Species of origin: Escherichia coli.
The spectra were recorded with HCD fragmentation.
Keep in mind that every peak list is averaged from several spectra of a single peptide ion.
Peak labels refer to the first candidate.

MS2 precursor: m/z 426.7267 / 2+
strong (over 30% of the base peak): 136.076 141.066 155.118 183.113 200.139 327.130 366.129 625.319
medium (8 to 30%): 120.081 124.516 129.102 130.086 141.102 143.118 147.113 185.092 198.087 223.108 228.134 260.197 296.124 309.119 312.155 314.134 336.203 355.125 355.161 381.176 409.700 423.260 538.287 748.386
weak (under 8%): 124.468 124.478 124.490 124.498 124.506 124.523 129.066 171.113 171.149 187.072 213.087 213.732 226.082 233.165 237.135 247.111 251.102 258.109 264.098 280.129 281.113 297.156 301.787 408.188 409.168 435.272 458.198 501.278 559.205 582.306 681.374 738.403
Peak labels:
* 147.113 = y1 +K
* 260.197 = y2 +I
* 423.260 = y3 +Y
* 538.287 = y4 +D
* 625.319 = y5 +S
* 738.403 = y6 +L
* 228.134 = b2 +NL
* 129.102 = y1-H2O
* 130.086 = y1-NH3
* 297.156 = b3-H2O
* 200.139 = a2
* 366.129 = int. SDY
* 136.076 = immonium Y
Peptide matches:
- NLSDYIK (0.60)
- NISDYLK (0.40)
The I/L forms fit the peaks equally well.